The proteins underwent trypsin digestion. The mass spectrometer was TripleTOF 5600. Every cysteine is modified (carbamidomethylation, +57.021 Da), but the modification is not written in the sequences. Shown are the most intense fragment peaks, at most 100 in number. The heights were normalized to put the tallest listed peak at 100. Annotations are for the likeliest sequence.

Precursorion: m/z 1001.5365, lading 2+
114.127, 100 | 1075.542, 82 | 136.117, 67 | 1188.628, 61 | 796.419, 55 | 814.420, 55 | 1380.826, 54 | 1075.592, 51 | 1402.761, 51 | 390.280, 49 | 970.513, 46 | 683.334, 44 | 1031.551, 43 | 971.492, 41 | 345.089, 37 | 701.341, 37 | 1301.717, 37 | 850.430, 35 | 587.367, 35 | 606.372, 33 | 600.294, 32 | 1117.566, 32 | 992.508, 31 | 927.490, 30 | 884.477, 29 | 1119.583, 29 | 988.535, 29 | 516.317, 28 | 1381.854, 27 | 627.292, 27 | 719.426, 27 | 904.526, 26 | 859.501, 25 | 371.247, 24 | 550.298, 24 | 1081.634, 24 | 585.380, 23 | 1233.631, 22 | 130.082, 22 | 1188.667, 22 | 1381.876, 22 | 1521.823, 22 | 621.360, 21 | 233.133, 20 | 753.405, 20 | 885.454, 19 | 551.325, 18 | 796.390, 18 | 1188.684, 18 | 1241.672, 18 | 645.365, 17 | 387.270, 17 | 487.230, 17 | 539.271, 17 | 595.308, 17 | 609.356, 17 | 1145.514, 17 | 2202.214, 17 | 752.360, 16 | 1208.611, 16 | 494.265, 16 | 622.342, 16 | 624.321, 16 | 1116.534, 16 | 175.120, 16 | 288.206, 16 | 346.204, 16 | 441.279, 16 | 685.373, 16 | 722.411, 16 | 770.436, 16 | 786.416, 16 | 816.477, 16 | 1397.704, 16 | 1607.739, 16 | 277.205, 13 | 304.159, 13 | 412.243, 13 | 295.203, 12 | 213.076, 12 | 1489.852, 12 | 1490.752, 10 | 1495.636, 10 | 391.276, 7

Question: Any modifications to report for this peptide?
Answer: Yes, it has dimethylation on the N-terminus.

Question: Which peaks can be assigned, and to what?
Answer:
- y1 +R, 175.12
- y2 +L, 288.21
- y3 +V, 387.27
- y4 +E, 516.32
- y5 +E, 645.37
- y7 +TL, 859.50
- y8 +E, 988.54
- y9 +S, 1075.54
- y10 +L, 1188.63
- y11 +L, 1301.72
- y12 +T, 1402.76
- b5, 600.29
- b6 +T, 701.34
- b7 +L, 814.42
- b8 +L, 927.49
- y8-H2O, 970.51
- y8-NH3, 971.49
- b6-H2O, 683.33
- b7-H2O, 796.42
- a1, 114.13
- precursor-H2O^2+, 992.51

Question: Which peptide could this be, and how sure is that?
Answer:
1. (+28.03)-IDDDLTLLSETLEEVLR - probable, 90%